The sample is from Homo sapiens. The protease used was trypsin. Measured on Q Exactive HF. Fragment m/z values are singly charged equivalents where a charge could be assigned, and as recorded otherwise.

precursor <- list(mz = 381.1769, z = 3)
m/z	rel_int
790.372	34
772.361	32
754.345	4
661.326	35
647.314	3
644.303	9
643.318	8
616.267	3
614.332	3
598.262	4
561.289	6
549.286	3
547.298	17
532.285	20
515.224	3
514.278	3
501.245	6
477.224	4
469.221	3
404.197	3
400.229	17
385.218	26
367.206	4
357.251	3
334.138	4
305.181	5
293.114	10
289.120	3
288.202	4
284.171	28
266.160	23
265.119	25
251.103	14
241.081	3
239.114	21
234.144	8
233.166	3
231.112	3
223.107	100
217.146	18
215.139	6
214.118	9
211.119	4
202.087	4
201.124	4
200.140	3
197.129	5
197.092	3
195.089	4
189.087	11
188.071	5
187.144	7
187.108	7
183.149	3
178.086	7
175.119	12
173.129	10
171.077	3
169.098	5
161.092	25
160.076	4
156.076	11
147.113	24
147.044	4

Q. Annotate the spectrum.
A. 147.11 y1, 284.17 y2, 385.22 y3, 532.29 y4, 661.33 y5, 790.37 y6, 477.22 y7^2, 189.09 b2, 266.16 y2-H2O, 367.21 y3-H2O, 514.28 y4-H2O, 643.32 y5-H2O, 644.30 y5-NH3, 772.36 y6-H2O, 171.08 b2-H2O, 334.14 b3-H2O, 161.09 a2, 515.22 internal EFTH

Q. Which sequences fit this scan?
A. TSYEEFTHK
Match probability: 99%
Other candidates: none close

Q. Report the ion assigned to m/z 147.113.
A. Peak at m/z 147.113, assigned y1: the last residue (K), charge 1+.

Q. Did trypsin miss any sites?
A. No.

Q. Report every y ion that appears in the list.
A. y1, y2, y3, y4, y5, y6 and y7.

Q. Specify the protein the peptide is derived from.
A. Pre-mRNA-processing-splicing factor 8 (PRPF8, Q6P2Q9), residues 1202 to 1210.